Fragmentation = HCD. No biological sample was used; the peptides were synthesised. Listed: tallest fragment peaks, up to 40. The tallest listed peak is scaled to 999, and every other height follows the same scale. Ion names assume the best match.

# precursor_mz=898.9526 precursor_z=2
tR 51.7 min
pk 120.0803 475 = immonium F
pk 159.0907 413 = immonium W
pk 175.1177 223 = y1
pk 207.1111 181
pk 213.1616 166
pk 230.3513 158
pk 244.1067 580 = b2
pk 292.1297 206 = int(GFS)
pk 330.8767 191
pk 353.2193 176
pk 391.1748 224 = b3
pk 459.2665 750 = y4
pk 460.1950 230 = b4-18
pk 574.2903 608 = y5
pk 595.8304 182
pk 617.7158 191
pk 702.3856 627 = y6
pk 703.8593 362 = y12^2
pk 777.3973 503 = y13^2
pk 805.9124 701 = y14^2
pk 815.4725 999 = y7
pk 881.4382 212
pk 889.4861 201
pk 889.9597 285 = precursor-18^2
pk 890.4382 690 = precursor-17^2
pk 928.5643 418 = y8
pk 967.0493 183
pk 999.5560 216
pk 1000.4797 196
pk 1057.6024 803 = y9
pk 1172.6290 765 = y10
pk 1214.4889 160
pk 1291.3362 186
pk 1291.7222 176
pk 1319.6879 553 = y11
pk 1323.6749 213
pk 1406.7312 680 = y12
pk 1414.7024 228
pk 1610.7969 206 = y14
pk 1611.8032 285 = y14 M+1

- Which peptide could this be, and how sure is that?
  WGFSFDEILKDQVGR [confident]

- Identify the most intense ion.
  The peak at m/z 815.4725 comes from y7, that is, the last 7 residues (LKDQVGR), charge 1+.